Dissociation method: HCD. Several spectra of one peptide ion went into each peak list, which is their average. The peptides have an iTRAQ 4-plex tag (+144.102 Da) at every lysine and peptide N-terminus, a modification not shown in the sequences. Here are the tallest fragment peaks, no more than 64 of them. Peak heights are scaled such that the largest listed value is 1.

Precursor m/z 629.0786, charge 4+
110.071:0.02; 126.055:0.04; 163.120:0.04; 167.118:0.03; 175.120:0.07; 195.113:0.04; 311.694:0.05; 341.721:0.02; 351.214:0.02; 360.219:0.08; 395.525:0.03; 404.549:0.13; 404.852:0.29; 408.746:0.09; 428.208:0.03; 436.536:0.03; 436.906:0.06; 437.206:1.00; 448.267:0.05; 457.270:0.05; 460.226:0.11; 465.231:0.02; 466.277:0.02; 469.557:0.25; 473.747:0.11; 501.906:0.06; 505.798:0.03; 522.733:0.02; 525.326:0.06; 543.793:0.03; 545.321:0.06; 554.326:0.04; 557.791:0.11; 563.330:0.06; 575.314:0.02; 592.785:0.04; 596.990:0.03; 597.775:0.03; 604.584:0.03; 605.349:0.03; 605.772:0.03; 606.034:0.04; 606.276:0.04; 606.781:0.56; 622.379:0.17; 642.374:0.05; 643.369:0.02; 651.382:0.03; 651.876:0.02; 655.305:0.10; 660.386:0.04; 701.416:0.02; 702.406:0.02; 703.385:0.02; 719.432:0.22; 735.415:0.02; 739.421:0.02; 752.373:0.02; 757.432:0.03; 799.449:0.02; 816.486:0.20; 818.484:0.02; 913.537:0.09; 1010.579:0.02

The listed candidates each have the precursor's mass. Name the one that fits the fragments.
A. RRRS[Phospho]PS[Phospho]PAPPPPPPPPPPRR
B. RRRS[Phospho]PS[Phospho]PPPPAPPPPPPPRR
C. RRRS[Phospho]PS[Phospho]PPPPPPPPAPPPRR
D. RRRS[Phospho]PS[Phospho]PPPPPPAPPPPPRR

The answer is A. b and y ion matches: 21 for A, 16 for B, 6 for C and 10 for D.

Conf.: high
Fragment ions:
mz,ion
167.12,internal PP-CO
175.12,y1+
195.11,internal PP
311.69,y5++
341.72,b4-H3PO4++
351.21,internal PPR
360.22,y6++
404.85,b8+++
408.75,y7++
437.21,b9+++
448.27,internal PPPR
457.27,y8++
469.56,b10+++
473.75,b6-H3PO4++
501.91,b11+++
505.80,y9++
522.73,b6++
525.33,y4+
545.32,internal PPPPR
554.33,y10++
557.79,b8-H3PO4++
597.78,b8-H2O++
604.58,p-H3PO4++++
605.35,y5-NH3+
606.78,b8++
622.38,y5+
642.37,internal PPPPPR
643.37,internal PPPPPR isotope
651.38,y12++
651.88,y12++ isotope
655.31,b9++
702.41,y6-NH3+
719.43,y6+
735.42,y14++
799.45,y7-NH3+
816.49,y7+
913.54,y8+